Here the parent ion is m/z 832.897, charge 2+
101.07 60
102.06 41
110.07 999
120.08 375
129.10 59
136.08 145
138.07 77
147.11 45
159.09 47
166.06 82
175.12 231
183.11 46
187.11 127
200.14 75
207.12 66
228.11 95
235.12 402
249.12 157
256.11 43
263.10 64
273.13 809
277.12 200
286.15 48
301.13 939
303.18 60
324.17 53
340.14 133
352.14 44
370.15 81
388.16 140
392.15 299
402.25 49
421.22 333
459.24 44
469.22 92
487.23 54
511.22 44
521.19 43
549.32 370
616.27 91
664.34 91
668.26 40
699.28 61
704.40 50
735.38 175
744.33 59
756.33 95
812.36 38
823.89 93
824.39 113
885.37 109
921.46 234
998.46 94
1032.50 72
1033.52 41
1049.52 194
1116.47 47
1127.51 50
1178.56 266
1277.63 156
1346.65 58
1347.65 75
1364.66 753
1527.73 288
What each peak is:
ion	m/z
imm. Q	101.07
imm. E	102.06
imm. H	110.07
imm. F	120.08
imm. Y	136.08
imm. W	159.09
y1	175.12
int SV	187.11
int DF	263.10
a2	273.13
y2-NH3	286.15
b2	301.13
y2	303.18
b3-H2O	370.15
b3	388.16
y3	402.25
a4	459.24
b4-H2O	469.22
b4	487.23
y4	549.32
b5	616.27
y5	664.34
y6	735.38
b6	744.33
p-H2O^2	823.89
p-NH3^2	824.39
y7	921.46
y8-NH3	1032.50
y8	1049.52
b9	1116.47
y9	1178.56
y10	1277.63
y11-H2O	1346.65
y11-NH3	1347.65
y11	1364.66
y12	1527.73
ID: HYSVEQWADFVQR
Match confidence: firm
Mods: none; Elemental formula: C76H105N21O22; Theoretical neutral mass: 1663.7743 Da; Backbone bonds with an ion: 12 of 12; Measured neutral mass: 1663.779 Da; Residues whose order the peaks leave open: none

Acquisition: The protease used was trypsin. Which instrument? Q Exactive.